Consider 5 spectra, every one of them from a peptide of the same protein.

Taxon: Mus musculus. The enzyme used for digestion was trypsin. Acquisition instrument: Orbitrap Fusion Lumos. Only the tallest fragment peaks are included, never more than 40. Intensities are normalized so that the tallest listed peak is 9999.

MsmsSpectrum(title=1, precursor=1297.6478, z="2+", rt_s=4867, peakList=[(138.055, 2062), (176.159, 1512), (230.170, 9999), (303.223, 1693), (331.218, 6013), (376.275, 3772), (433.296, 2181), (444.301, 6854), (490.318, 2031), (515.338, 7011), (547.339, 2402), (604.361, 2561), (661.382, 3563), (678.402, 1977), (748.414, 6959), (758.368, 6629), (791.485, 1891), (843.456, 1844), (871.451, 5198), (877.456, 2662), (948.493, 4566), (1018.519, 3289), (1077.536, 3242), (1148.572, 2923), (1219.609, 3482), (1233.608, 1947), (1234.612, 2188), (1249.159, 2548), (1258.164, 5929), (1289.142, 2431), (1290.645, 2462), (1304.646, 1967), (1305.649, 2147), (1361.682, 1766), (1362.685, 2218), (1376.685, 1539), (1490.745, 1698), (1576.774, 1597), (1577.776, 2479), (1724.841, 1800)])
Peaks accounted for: 376.275 [y1] | 433.296 [y2] | 490.318 [y3] | 547.339 [y4] | 604.361 [y5] | 661.382 [y6] | 748.414 [y7] | 877.456 [y8] | 948.493 [y9] | 1077.536 [y10] | 1148.572 [y11] | 1219.609 [y12] | 1290.645 [y13] | 1361.682 [y14] | 1576.774 [y17] | 331.218 [b1] | 444.301 [b2] | 515.338 [b3] | 758.368 [b4] | 871.451 [b5] | 1018.519 [b6] | 1233.608 [b9] | 1304.646 [b10] | 303.223 [a1] | 843.456 [a5] | 1289.142 [p-NH3++] | 230.170 [intact tag] | 1234.612 [b9 iso1] | 1305.649 [b10 iso1] | 1362.685 [y14 iso1] | 1577.776 [y17 iso1]
Hits: {"[TMT6plex]-TLAY[Phospho]LFSGAAAAAEAESGGGGGK[TMT6plex]": 0.99}

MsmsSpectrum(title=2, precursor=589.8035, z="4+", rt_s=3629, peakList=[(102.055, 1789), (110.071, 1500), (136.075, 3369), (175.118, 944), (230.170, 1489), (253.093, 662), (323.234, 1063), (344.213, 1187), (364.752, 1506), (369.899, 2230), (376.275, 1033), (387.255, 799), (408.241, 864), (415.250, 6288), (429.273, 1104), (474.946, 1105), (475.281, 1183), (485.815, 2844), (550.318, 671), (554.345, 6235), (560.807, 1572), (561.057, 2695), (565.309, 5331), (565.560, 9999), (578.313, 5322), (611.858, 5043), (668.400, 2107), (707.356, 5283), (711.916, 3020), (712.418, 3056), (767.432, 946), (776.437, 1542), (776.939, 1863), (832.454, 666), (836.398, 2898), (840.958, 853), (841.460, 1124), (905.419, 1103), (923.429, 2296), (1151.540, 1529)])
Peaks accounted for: 175.118 [y1] | 323.234 [y3++] | 344.213 [b1] | 415.250 [b2] | 578.313 [b3] | 707.356 [b4] | 836.398 [b5] | 923.429 [b6] | 1151.540 [b8] | 364.752 [y4-H3PO4++] | 429.273 [y5-H3PO4++] | 485.815 [y6-H3PO4++] | 554.345 [y7-H3PO4++] | 611.858 [y8-H3PO4++] | 668.400 [y9-H3PO4++] | 711.916 [y10-H3PO4++] | 776.437 [y11-H3PO4++] | 840.958 [y12-H3PO4++] | 905.419 [b6-H2O] | 387.255 [a2] | 550.318 [a3] | 565.309 [p-H3PO4++++] | 253.093 [DH internal] | 102.055 [immonium E] | 110.071 [immonium H] | 136.075 [immonium Y] | 230.170 [intact tag] | 565.560 [p-H3PO4++++ iso1] | 712.418 [y10-H3PO4++ iso1] | 776.939 [y11-H3PO4++ iso1] | 841.460 [y12-H3PO4++ iso1]
Hits: {"[TMT6plex]-NAYEESLDHLET[Phospho]LK[TMT6plex]R": 0.99}

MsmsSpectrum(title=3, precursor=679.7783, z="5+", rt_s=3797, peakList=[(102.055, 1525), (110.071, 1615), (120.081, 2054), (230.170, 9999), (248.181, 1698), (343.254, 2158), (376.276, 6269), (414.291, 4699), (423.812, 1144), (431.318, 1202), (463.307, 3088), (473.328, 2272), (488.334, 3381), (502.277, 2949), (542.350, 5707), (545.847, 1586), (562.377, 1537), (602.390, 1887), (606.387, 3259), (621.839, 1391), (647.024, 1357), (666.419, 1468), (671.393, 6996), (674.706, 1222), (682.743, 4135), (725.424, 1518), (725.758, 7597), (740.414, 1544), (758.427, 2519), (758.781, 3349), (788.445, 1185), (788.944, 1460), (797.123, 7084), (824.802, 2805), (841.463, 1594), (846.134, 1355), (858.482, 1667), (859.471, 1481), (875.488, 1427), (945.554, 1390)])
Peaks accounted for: 376.276 [y1] | 423.812 [y3++] | 488.334 [y4++] | 545.847 [y5++] | 602.390 [y6++] | 666.419 [y7++] | 606.387 [y9+++] | 682.743 [y11+++] | 725.758 [y12+++] | 758.781 [y13+++] | 797.123 [y14+++] | 846.134 [y15+++] | 343.254 [b1] | 414.291 [b2] | 542.350 [b3] | 671.393 [b4] | 758.427 [b5] | 859.471 [b6] | 740.414 [b5-H2O] | 841.463 [b6-H2O] | 102.055 [immonium E] | 230.170 [intact tag]
Hits: {"[TMT6plex]-LAQESTM[Oxidation]DVENDK[TMT6plex]QQLDEK[TMT6plex]LK[TMT6plex]": 0.99}

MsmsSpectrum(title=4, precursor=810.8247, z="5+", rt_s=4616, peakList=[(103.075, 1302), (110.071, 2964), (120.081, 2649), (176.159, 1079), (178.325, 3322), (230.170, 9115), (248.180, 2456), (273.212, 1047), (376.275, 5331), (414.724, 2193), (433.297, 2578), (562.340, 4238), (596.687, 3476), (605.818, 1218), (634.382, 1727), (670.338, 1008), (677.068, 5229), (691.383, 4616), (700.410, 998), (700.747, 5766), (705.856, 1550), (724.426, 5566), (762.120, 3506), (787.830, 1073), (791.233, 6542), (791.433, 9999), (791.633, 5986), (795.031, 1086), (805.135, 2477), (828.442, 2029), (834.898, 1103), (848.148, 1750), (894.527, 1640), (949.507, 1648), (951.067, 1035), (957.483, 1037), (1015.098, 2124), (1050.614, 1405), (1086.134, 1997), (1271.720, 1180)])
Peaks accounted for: 376.275 [y1] | 433.297 [y2] | 562.340 [y3] | 691.383 [y4] | 828.442 [y5] | 414.724 [y5++] | 957.483 [y6] | 894.527 [b9++] | 596.687 [b9+++] | 951.067 [b10++] | 634.382 [b10+++] | 1015.098 [b11++] | 677.068 [b11+++] | 1050.614 [b12++] | 700.747 [b12+++] | 1086.134 [b13++] | 724.426 [b13+++] | 762.120 [b14+++] | 805.135 [b15+++] | 1271.720 [b16++] | 848.148 [b16+++] | 605.818 [y9-H3PO4++] | 670.338 [y10-H3PO4++] | 705.856 [y11-H3PO4++] | 834.898 [y13-H3PO4++] | 791.233 [p-H3PO4^5] | 110.071 [immonium H] | 230.170 [intact tag] | 791.433 [p-H3PO4^5 iso1] | 791.633 [p-H3PO4^5 iso2]
Hits: {"[TMT6plex]-K[TMT6plex]QIEQEK[TMT6plex]SELQAALEEAEAS[Phospho]LEHEEGK[TMT6plex]": 0.99}

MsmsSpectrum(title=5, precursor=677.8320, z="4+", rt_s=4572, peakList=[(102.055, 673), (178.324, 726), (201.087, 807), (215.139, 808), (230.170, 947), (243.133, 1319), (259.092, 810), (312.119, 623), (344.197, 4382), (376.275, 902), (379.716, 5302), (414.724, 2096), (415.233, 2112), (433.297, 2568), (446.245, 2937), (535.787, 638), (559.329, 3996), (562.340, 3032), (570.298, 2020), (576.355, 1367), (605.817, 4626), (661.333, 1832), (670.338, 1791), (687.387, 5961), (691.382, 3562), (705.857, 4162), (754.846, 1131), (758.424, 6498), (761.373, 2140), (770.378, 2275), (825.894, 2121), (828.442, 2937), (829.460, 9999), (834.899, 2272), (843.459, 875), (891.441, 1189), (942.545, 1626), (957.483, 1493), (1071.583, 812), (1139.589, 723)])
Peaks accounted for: 376.275 [y1] | 433.297 [y2] | 562.340 [y3] | 691.382 [y4] | 828.442 [y5] | 414.724 [y5++] | 957.483 [y6] | 535.787 [y7++] | 754.846 [y11++] | 446.245 [b2] | 559.329 [b3] | 687.387 [b4] | 758.424 [b5] | 829.460 [b6] | 942.545 [b7] | 1071.583 [b8] | 1139.589 [y8-H3PO4] | 570.298 [y8-H3PO4++] | 605.817 [y9-H3PO4++] | 670.338 [y10-H3PO4++] | 705.857 [y11-H3PO4++] | 770.378 [y12-H3PO4++] | 834.899 [y13-H3PO4++] | 891.441 [y14-H3PO4++] | 201.087 [EA internal] | 215.139 [EL-CO internal] | 243.133 [EL internal] | 259.092 [EE internal] | 102.055 [immonium E] | 230.170 [intact tag]
Hits: {"[TMT6plex]-SELQAALEEAEAS[Phospho]LEHEEGK[TMT6plex]": 0.99}

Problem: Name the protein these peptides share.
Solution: Myosin-1 (Myh1, Q5SX40).